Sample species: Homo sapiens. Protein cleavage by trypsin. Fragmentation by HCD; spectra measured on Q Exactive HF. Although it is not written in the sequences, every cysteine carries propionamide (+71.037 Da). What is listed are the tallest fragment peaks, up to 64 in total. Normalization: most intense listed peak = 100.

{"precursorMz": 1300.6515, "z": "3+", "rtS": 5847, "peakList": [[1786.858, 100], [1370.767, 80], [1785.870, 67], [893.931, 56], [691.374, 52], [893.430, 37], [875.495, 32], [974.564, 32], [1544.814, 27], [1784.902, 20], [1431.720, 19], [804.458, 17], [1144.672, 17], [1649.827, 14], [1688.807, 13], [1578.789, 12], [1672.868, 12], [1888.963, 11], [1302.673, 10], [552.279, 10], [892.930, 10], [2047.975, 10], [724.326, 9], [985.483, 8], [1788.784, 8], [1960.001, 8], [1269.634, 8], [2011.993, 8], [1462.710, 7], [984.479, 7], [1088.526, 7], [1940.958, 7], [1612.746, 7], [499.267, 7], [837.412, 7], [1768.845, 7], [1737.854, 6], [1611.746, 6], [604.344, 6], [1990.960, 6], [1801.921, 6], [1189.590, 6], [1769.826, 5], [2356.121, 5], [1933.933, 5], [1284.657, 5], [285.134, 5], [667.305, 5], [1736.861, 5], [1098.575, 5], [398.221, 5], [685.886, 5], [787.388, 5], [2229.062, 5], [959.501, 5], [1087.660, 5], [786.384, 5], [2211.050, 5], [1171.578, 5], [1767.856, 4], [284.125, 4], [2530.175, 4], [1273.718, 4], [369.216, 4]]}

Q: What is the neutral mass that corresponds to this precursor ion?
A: Take the m/z, subtract 1.00728, multiply what remains by 3, and you get 3898.933 Da.

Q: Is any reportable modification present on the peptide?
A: Nope.

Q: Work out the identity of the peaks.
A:
ion	m/z
y5	604.344
y6 +S	691.374
y7 +I	804.458
y8 +A	875.495
y9 +V	974.564
y10 +I	1087.660
y11 +G	1144.672
y12 +E	1273.718
y13 +P	1370.767
y13++	685.886
y14 +C	1544.814
y15 +Q	1672.868
y16 +E	1801.921
y17 +S	1888.963
y18 +A	1960.001
b2 +FH	285.134
b3 +L	398.221
b4 +T	499.267
b8	959.501
b10 +ET	1189.590
b11 +L	1302.673
b12 +E	1431.720
b13 +F	1578.789
b14 +A	1649.827
b15 +S	1736.861
b17 +GF	1940.958
b18 +A	2011.993
b21 +SEQ	2356.121
b22 +C	2530.175
y16-NH3	1784.902
y27-NH3++	1462.710
b10-H2O	1171.578
b11-H2O	1284.657
internal-PEG	284.125
b15 iso1	1737.854

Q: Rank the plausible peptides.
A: FHLTPLSYETLEFASGFASEQCPEGIVAISTNTLR 99%

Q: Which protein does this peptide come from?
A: Splicing factor 3B subunit 3 (SF3B3, Q15393), residues 729 to 763.

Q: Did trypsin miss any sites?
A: There are none.

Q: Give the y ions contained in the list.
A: y5, y6, y7, y8, y9, y10, y11, y12, y13, y14, y15, y16, y17 and y18.